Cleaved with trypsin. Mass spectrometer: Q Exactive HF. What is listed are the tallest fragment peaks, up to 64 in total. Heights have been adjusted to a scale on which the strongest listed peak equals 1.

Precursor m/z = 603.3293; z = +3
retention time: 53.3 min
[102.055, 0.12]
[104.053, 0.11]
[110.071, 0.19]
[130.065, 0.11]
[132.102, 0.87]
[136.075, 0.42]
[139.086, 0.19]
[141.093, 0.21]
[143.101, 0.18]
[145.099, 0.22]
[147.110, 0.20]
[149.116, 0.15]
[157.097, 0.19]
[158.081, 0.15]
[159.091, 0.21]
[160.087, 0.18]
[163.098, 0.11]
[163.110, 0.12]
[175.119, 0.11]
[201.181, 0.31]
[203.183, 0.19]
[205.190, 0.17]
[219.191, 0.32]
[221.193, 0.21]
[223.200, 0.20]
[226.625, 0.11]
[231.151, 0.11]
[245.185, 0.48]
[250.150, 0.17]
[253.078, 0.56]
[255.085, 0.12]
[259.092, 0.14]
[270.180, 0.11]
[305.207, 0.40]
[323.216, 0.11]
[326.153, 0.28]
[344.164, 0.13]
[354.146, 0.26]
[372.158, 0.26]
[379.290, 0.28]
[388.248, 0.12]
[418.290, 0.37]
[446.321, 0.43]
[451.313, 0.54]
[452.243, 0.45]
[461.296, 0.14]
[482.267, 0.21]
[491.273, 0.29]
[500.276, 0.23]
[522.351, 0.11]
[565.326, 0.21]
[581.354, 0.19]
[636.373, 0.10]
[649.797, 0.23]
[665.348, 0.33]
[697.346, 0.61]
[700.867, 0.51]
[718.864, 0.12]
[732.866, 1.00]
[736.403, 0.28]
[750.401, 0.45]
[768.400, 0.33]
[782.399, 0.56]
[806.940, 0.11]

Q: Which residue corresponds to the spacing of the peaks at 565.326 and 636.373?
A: The residue matching the gap of 71.047 is alanine (A), residue mass 71.037.

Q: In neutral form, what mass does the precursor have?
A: From (m/z − 1.00728) × 3 we get 1806.966 Da.

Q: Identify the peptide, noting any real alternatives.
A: [+304.2054]-M[+15.9949]LAEDELRDAVLL (prob. 0.99)

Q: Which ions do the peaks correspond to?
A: 132.102 is y(1), 245.185 is y(2), 452.243 is b(1), 565.326 is b(2), 636.373 is b(3), 697.346 is b(9)(2+), 732.866 is b(10)(2+), 782.399 is b(11)(2+), 102.055 is imm E, 104.053 is imm M

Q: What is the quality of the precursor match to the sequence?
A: The theoretical m/z is 603.3307, which gives an error of -2.4 ppm.